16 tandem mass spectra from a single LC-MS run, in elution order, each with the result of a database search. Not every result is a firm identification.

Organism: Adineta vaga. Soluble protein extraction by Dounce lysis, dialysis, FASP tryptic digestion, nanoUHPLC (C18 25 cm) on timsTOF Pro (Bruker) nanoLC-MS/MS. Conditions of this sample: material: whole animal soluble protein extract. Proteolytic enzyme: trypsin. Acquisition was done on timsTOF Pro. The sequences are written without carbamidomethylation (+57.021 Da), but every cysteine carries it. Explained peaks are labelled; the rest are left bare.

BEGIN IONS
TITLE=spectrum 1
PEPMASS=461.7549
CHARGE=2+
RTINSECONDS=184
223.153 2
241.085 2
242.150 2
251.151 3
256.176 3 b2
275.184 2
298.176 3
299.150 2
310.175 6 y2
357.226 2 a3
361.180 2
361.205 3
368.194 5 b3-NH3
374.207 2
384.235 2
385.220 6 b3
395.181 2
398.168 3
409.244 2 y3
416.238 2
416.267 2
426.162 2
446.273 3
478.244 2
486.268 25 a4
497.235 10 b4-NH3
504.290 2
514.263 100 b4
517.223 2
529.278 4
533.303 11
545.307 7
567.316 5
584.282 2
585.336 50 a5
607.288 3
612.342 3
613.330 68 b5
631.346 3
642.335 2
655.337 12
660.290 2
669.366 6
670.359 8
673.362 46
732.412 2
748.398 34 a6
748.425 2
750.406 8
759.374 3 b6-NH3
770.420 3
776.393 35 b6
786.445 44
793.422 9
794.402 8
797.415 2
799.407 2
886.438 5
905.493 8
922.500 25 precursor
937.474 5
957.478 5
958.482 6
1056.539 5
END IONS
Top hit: VREEVYK (confidence 0.50)

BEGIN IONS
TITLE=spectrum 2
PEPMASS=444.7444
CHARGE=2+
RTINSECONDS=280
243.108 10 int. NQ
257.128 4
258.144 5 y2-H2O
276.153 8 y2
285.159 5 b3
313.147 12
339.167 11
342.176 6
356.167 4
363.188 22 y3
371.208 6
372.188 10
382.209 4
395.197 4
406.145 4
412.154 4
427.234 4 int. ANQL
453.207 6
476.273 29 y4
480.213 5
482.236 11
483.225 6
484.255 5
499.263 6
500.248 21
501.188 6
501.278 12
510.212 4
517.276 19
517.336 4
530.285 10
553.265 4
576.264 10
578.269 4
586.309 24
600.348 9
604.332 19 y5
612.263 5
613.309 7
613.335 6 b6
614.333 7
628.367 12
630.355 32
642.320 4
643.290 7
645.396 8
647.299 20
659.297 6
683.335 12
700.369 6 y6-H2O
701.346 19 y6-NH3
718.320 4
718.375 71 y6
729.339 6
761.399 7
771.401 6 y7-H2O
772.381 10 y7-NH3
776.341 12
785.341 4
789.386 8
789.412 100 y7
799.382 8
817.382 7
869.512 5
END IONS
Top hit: VANQLSEK (confidence 0.95)

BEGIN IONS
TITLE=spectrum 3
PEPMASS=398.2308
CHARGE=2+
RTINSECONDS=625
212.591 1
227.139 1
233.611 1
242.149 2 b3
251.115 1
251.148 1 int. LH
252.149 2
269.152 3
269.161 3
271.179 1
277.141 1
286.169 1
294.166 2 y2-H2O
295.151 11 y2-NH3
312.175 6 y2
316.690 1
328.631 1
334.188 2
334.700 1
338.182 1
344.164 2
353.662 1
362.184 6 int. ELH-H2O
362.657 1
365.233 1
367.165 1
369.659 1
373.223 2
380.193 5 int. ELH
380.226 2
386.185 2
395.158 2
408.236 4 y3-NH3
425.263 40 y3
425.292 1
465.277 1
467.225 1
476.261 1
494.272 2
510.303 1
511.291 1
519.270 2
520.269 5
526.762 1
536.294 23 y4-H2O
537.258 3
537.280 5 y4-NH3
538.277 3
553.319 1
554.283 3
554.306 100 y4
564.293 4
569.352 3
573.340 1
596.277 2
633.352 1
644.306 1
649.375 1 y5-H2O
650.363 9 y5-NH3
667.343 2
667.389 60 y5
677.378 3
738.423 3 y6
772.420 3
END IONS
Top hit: GALELHR (confidence 0.90)

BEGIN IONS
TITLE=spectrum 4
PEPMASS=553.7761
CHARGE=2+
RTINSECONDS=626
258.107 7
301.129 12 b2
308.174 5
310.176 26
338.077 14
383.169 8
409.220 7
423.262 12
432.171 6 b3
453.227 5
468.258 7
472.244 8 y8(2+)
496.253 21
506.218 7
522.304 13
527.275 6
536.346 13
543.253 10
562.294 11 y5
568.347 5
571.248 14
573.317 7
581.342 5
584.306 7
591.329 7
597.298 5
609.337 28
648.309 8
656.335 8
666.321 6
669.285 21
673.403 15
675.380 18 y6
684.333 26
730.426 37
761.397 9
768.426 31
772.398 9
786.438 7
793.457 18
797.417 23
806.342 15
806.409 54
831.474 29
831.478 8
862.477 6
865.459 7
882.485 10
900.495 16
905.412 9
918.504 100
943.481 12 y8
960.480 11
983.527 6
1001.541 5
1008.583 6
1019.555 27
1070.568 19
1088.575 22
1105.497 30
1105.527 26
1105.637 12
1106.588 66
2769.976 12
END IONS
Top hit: YHMITQGTR (confidence 0.70)

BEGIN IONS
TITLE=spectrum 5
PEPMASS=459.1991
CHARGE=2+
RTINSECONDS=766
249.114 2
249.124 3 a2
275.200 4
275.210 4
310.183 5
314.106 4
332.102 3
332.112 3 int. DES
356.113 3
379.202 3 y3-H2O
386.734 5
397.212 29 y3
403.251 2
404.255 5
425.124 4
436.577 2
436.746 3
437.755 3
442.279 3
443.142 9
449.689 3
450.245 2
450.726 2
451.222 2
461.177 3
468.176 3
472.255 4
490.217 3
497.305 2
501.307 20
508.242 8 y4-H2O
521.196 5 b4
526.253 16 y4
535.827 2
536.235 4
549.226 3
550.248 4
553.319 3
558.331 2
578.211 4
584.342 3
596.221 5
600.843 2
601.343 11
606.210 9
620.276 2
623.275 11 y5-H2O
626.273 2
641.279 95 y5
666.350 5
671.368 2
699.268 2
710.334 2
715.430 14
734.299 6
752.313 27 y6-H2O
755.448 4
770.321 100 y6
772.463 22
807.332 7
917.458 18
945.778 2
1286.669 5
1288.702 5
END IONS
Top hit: FEDESYK (confidence 0.85)

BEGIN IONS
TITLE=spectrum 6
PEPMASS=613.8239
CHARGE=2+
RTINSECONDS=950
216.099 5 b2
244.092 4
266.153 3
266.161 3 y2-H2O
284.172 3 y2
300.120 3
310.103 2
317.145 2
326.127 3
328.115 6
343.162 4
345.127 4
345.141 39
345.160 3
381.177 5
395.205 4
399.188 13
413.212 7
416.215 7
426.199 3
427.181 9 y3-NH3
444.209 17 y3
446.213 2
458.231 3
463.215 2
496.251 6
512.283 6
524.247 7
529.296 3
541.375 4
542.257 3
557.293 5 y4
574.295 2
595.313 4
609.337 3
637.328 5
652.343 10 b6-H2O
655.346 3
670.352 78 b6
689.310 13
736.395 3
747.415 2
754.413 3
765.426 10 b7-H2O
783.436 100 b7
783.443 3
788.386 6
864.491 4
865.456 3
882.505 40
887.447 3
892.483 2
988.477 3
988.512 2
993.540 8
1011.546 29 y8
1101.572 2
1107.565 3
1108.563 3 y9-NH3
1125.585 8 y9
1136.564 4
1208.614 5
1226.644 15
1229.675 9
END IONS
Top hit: TNNVLQICHK (confidence 0.40)

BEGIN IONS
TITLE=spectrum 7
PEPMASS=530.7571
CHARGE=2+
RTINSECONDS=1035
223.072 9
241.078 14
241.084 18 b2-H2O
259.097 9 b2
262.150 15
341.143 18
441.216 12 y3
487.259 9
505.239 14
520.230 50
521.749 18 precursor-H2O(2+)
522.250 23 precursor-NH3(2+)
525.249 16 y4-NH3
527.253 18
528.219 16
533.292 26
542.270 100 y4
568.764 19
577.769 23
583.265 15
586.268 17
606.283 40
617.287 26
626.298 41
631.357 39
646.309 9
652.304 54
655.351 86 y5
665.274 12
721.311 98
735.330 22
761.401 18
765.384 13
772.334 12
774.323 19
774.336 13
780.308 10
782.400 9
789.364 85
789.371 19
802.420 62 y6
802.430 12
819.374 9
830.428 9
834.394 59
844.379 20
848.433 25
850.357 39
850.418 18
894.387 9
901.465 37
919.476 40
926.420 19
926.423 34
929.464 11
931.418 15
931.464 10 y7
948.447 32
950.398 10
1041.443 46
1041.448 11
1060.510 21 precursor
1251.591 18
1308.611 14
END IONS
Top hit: EEFLTEHR (confidence 0.85)
Likely co-fragmented peptide: AAASEVTDVAK, 2+, precursor 531.28. Ions: 533.292 [y5]; 761.401 [y7]; 848.433 [y8]; 919.476 [y9]

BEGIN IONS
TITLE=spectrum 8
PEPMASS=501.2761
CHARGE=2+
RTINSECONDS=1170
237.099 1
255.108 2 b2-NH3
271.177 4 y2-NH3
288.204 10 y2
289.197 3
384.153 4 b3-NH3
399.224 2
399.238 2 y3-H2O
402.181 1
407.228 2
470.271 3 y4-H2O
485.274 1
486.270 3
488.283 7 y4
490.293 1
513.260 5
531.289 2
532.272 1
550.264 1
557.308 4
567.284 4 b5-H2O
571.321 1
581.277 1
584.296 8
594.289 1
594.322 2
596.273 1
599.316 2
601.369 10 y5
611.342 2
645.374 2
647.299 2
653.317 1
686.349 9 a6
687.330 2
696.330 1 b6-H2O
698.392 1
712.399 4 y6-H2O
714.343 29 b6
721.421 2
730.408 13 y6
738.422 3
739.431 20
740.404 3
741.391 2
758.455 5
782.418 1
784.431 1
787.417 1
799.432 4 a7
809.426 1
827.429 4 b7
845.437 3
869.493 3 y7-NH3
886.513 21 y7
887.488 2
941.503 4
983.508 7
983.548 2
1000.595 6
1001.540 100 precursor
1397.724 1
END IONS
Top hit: DRELAELR (confidence 0.98)

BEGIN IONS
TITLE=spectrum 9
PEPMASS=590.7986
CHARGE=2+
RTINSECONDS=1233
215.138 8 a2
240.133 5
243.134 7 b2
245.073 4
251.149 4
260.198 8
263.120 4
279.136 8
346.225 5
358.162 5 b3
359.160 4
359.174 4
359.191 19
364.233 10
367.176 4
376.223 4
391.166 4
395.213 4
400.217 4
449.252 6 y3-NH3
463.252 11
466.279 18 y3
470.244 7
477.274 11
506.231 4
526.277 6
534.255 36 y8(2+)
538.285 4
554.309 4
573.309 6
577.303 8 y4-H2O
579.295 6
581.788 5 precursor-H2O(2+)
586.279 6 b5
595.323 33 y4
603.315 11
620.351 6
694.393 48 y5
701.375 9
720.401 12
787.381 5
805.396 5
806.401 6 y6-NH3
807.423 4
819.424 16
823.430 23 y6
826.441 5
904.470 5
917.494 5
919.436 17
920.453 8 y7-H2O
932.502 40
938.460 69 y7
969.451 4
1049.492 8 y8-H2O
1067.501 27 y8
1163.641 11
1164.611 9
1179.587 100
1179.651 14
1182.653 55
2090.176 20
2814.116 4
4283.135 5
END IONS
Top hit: LEDEVEKYR (confidence 0.98)

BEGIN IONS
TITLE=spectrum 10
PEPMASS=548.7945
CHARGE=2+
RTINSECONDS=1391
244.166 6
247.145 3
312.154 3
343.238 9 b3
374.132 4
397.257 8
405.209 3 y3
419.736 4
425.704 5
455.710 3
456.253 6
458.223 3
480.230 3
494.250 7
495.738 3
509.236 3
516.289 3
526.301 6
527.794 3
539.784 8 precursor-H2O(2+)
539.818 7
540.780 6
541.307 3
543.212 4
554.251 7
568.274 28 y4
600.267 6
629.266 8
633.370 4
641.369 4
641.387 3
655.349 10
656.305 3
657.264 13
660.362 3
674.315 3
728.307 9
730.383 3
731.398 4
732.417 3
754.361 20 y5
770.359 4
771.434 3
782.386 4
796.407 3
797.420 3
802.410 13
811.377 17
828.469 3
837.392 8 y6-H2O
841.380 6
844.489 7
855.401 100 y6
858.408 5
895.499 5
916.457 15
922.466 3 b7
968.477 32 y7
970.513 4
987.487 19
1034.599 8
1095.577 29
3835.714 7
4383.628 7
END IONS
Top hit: KLTWYTER (confidence 0.98)

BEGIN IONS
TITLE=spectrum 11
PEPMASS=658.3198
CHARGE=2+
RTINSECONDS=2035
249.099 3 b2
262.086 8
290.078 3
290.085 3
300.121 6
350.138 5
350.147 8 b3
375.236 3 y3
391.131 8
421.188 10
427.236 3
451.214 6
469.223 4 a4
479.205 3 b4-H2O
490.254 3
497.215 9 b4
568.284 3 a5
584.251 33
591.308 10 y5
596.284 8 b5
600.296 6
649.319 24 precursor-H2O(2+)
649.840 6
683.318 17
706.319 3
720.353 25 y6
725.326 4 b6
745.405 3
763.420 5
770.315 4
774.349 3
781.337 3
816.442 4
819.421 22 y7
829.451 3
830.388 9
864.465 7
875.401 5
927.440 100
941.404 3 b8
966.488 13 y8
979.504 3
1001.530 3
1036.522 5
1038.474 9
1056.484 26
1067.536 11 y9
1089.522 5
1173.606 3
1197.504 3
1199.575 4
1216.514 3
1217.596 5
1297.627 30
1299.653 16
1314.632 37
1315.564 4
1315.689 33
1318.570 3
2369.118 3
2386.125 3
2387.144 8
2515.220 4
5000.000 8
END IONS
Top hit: [Gln->pyro-Glu]-QHTFVETDTVR (confidence 0.98)

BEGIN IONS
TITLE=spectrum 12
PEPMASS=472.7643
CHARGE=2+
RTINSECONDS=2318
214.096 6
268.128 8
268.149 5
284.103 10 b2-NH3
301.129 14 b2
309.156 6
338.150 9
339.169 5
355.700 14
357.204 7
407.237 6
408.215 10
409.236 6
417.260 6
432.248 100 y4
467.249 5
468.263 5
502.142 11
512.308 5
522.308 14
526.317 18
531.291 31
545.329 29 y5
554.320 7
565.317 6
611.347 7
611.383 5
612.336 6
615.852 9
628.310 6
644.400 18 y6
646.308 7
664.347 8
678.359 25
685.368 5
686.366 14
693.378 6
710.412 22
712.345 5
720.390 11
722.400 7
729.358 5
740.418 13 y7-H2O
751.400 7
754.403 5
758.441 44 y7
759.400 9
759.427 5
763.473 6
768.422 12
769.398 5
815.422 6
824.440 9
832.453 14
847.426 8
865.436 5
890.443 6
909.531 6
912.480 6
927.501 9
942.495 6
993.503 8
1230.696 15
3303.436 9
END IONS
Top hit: WNVIPSTK (confidence 0.85)

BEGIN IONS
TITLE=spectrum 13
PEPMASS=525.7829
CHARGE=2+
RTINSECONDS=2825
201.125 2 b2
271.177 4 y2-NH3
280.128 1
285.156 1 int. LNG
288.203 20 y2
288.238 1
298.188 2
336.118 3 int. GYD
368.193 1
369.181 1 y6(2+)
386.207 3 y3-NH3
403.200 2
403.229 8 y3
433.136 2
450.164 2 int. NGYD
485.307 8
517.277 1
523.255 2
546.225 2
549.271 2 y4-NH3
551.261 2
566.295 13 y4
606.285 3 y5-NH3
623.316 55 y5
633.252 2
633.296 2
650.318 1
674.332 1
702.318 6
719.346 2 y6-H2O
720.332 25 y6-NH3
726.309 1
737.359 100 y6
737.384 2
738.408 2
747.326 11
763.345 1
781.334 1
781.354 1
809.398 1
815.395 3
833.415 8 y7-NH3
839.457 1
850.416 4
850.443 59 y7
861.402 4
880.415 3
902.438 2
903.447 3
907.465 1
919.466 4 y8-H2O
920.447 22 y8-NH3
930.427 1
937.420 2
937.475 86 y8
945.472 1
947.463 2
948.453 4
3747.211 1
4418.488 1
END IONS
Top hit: ISLNGYDLR (confidence 0.99)

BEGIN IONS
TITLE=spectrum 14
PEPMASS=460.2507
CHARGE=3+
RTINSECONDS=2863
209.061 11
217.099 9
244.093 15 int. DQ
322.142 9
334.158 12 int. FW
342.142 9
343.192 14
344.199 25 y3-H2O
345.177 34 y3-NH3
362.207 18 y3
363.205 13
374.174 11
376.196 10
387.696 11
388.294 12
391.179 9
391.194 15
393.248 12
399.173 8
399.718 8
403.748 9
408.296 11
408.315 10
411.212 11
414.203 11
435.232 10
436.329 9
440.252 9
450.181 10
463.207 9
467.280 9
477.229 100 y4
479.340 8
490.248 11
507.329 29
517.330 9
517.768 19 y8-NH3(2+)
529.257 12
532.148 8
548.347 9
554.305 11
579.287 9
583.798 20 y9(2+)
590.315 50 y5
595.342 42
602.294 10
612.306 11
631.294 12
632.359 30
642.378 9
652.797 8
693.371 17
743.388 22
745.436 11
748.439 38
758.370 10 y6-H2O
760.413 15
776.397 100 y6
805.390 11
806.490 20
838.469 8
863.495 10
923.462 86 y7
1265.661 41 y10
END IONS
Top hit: LVDKFWLDQSK (confidence 0.98)

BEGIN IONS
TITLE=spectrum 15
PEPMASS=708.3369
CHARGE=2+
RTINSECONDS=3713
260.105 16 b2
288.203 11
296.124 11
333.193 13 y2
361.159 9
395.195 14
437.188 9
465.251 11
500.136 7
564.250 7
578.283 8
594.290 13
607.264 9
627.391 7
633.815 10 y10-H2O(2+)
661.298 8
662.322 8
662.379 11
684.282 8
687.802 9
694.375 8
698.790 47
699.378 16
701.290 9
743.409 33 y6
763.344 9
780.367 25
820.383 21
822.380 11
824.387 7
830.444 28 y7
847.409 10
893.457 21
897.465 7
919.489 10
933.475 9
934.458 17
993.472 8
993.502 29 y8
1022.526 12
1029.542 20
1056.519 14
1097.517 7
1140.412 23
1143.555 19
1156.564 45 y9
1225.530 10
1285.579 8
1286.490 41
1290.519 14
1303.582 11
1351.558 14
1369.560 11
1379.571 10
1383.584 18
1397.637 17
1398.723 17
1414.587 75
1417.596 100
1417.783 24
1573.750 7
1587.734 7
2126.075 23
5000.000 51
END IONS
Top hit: MQYYSPEALWK (confidence 0.90)

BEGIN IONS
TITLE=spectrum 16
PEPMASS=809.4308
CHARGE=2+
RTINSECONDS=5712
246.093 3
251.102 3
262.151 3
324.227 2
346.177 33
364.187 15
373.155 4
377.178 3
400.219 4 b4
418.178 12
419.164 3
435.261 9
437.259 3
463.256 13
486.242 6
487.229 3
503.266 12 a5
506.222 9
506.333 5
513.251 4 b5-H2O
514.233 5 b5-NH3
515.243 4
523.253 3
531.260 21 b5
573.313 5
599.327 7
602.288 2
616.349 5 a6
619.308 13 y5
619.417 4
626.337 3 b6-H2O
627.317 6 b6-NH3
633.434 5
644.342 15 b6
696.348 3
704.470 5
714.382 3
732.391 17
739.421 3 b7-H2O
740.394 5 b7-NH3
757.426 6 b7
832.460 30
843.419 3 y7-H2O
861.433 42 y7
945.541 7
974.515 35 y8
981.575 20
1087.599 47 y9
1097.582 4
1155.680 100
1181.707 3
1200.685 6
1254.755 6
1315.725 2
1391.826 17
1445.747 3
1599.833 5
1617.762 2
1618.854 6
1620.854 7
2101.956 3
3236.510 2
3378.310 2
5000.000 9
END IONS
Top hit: SQLAMIIIENEQTK (confidence 0.70) or SQLAMIIEINEQTK (confidence 0.20)
The order of two neighbouring residues is in doubt.
Likely co-fragmented peptide: YSLVPLLPLVAMSSK, 2+, precursor 809.47. Ions: 251.102 [b2]; 364.187 [b3]; 463.256 [b4]; 523.253 [y5]; 832.460 [y8]; 945.541 [y9]; 1155.680 [y11]; 1254.755 [y12]